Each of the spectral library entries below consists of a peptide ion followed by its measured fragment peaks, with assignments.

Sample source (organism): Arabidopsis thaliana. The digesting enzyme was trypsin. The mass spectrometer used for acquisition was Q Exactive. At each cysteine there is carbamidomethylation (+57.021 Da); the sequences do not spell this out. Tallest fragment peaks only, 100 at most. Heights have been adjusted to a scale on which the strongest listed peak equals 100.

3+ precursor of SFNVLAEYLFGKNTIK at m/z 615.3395
542.3200 16 (y9(2+))
607.3461 9
642.3518 49 (y11(2+))
660.4061 42 (y6)
690.3658 8
698.8937 61 (y12(2+))
748.4364 15 (y13(2+))
777.3903 9
796.9341 14 (y14-NH3(2+))
805.4542 32 (y14(2+))
807.4753 84 (y7)
920.5615 49 (y8)
1024.5192 9
1083.6222 67 (y9)
1119.5837 15
1212.6658 56 (y10)
1283.7075 100 (y11)
1396.7809 33 (y12)
Chance of being right: 99%